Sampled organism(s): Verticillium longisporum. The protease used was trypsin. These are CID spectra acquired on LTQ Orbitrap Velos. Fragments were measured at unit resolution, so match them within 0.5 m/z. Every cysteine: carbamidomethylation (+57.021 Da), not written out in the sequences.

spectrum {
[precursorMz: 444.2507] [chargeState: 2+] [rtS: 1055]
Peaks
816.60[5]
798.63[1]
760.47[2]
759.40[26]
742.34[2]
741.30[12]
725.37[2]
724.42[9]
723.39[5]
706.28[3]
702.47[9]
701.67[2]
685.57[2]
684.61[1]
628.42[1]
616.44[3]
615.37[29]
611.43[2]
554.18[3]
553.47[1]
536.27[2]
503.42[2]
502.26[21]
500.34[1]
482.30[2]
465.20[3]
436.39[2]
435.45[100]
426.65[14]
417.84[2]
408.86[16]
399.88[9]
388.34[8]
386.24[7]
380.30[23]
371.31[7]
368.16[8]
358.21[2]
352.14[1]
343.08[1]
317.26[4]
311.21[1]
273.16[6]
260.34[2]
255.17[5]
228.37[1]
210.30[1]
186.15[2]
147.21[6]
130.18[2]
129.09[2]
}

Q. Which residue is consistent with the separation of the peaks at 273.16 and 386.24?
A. The gap equals 113.08 and corresponds to leucine or isoleucine (L/I), which has a residue mass of 113.08.

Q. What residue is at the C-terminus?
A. Lysine, written K.

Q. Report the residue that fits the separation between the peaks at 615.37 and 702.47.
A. Spacing 87.10 -> serine (S), residue mass 87.03.

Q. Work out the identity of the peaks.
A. 435.45: precursor-H2O++; 615.37: y(6); 759.40: y(8); 380.30: y(8)++; 502.26: y(5); 408.86: y(9)++; 741.30: b(9); 399.88: y(9)-H2O++; 724.42: b(9)-NH3; 702.47: y(7); 388.34: y(4); 368.16: b(5)-H2O; 386.24: b(5); 273.16: b(4); 147.21: y(1); 723.39: b(9)-H2O; 255.17: b(4)-H2O; 816.60: y(9); 317.26: y(3); 616.44: y(6) M+1; 742.34: b(9) M+1; 358.21: a(5); 760.47: y(8) M+1; 186.15: b(3); 503.42: y(5) M+1; 725.37: b(9)-NH3 M+1

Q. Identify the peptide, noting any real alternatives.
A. AGGSLNAGIK (99%)

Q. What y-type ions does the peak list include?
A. y1, y3, y4, y5, y6, y7, y8 and y9.